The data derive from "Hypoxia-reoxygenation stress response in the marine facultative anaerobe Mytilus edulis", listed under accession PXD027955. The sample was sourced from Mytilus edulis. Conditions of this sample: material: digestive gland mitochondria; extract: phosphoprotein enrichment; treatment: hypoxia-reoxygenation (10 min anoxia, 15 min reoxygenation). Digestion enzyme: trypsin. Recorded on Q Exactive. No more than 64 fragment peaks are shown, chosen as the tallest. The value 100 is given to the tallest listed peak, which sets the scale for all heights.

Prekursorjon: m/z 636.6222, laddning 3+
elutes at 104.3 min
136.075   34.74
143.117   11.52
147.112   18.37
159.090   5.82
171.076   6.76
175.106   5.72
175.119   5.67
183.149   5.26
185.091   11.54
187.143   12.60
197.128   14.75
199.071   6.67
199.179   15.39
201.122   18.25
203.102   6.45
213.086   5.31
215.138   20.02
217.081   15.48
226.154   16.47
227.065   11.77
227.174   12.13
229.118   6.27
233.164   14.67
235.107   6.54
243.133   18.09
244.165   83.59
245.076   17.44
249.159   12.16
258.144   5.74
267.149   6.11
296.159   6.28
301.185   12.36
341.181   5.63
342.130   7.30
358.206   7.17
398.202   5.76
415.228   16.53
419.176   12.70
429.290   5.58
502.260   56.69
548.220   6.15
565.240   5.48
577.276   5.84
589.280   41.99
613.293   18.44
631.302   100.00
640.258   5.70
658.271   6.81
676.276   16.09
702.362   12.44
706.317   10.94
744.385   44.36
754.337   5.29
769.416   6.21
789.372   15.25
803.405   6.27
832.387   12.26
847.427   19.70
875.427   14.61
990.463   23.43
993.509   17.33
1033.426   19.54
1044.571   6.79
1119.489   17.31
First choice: TTTDEQLEDMLESGNPK (high)
Bond coverage: 13 of 16 | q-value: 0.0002 | Source protein: STX1A (MEDL_1266, A0A8S3PPB4) | Location: 161-177 | Taxon: Mytilus edulis | Order not fixed by the main ion series: T3-D4, E8-D9
What each peak is: y1 (147.11), a2 (175.11), b2-H2O (185.09), internal-TD-H2O (199.07), b2 (203.10), internal-LE-CO (215.14), internal-TD (217.08), y2-H2O (226.15), internal-DE-H2O (227.07), internal-LE (243.13), y2 (244.17), internal-DE (245.08), y3-NH3 (341.18), y3 (358.21), y4-NH3 (398.20), y4 (415.23), b4 (419.18), y5 (502.26), b5 (548.22), y6-H2O (613.29), y6 (631.30), b6-H2O (658.27), b6 (676.28), y7 (744.39), y8 (875.43), b9 (1033.43), y10 (1119.49)